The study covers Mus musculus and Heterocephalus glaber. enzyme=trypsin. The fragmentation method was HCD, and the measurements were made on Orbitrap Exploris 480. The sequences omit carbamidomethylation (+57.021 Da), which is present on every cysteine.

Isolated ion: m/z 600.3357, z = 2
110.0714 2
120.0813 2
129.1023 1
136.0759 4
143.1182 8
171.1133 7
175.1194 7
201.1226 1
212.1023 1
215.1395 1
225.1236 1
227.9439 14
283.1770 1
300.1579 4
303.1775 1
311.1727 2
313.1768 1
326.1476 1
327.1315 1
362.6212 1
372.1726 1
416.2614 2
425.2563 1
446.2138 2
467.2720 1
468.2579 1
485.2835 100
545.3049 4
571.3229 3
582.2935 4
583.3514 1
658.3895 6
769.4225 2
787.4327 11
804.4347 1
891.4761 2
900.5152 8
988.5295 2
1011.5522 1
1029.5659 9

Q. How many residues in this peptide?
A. 10 residues in total.

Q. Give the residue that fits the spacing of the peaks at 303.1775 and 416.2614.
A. A difference of 113.0839 is observed; it matches leucine or isoleucine (L/I), residue mass 113.0841.

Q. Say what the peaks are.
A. y1 = 175.1194; y2 = 303.1775; y3 = 416.2614; y4 = 545.3049; y5 = 658.3895; y6 = 787.4327; y7 = 900.5152; y8 = 1029.5659; b2 = 171.1133; b3 = 300.1579; y6-H2O = 769.4225; y8-H2O = 1011.5522; a2 = 143.1182

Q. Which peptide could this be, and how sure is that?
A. AVEIELELQR
How sure: firm, 99%

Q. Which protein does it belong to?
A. alanine transaminase (GW7_11743, G5BAE5, Heterocephalus glaber), residues 80 to 89 (not unique: other genes encoding it, 1).

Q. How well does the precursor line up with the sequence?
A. Calculated m/z: 600.3352; error: +0.9 ppm.

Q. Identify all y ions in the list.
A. y1, y2, y3, y4, y5, y6, y7 and y8.

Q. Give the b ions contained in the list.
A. b2 and b3.